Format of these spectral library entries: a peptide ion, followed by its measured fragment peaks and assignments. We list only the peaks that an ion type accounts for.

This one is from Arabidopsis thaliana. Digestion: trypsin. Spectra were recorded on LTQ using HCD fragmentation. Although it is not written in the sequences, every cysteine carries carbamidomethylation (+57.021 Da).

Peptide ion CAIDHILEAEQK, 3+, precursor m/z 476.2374
```
101.071 , 6 imm. Q
102.055 , 7 imm. E
110.071 , 20 imm. H
129.102 , 100 y1-H2O
130.086 , 11 y1-NH3
133.043 , 12 a1
147.113 , 18 y1
204.080 , 17 a2
232.075 , 7 b2
257.160 , 6 y2-H2O
258.143 , 9 y2-NH3
275.170 , 7 y2
299.126 , 6 b5^2
366.177 , 8 int. IDH
437.211 , 5 int. AIDH
484.260 , 5 y8^2
569.250 , 4 a5
597.244 , 10 b5
604.285 , 7 y5
717.378 , 14 y6
830.462 , 4 y7
```
P(correct): 0.99

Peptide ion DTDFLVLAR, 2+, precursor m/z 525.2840
```
120.081 , 100 imm. F
175.120 , 11 y1
189.087 , 7 a2
199.071 , 7 b2-H2O
217.078 , 6 b2
314.097 , 6 b3-H2O
332.108 , 5 b3
359.238 , 5 y3
458.308 , 10 y4
571.394 , 8 y5
718.464 , 9 y6
833.490 , 7 y7
```
P(correct): 0.99

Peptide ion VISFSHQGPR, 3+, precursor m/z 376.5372
```
110.071 , 13 imm. H
120.081 , 100 imm. F
158.092 , 5 y1-NH3
175.119 , 25 y1
185.165 , 20 a2
297.658 , 5 y5^2
329.192 , 7 y3
341.174 , 7 y6^2
449.216 , 5 y8-H2O^2
457.253 , 6 y4
681.340 , 6 y6
```
P(correct): 0.99

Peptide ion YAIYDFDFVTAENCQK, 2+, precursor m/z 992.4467
```
120.081 , 16 imm. F
129.102 , 6 y1-H2O
136.076 , 33 imm. Y
147.113 , 5 y1
185.129 , 6 int. AI
201.123 , 6 int. VT
207.113 , 26 a2
235.107 , 100 b2
249.159 , 13 int. IY-CO
258.143 , 5 y2-NH3
263.103 , 5 int. DF
275.172 , 5 y2
277.155 , 6 int. IY
279.098 , 9 int. YD
348.191 , 34 b3
378.129 , 5 int. DFD
392.181 , 16 int. IYD
426.165 , 6 int. YDF
435.202 , 13 y3
463.219 , 6 int. AIYD
532.214 , 4 y4-NH3
541.192 , 10 int. YDFD
549.245 , 26 y4
626.286 , 6 b5
678.287 , 18 y5
749.324 , 22 y6
833.344 , 5 y7-NH3
850.372 , 48 y7
949.439 , 22 y8
1096.508 , 18 y9
1211.535 , 17 y10
1358.604 , 13 y11
1473.631 , 15 y12
1636.695 , 11 y13
```
P(correct): 0.99